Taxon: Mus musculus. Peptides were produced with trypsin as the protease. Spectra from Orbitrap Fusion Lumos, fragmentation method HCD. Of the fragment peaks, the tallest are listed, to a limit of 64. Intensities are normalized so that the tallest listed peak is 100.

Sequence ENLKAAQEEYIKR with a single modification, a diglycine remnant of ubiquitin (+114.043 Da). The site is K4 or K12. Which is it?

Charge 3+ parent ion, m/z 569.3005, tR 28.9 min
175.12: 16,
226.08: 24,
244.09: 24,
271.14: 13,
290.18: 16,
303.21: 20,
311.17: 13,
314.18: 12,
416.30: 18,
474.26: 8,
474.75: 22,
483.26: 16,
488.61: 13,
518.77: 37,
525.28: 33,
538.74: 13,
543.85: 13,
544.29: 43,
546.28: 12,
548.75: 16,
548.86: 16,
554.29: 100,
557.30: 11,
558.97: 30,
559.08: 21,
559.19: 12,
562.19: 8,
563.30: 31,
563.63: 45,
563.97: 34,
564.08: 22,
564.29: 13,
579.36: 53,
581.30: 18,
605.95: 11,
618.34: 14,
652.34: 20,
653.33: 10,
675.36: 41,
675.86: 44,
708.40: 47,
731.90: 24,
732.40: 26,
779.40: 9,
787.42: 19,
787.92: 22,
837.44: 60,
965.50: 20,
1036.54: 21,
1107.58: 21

K4 fits y_9^2+ at 554.29, y_4 at 579.36 and y_6 at 837.44; the alternative, K12, fails to. ENLK[+114.0429]AAQEEYIKR, with K4 as the site.

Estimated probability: 99%
Peak labels: y_1 175.12; y_2 303.21; y_3 416.30; y_4 579.36; y_4^2+ 290.18; y_5 708.40; y_6 837.44; y_7 965.50; y_7^2+ 483.26; y_8 1036.54; y_8^2+ 518.77; y_9 1107.58; y_9^2+ 554.29; y_10^2+ 675.36; y_11^2+ 731.90; b_2 244.09; y_7-18^2+ 474.26; y_7-17^2+ 474.75; b_2-18 226.08; b_4-18 581.30; b_5-18 652.34; parent-18^3+ 563.30; parent-17^3+ 563.63; AAQ internal 271.14; K[+114.0429]A internal 314.18; y_10^2+ isotope 675.86; y_11^2+ isotope 732.40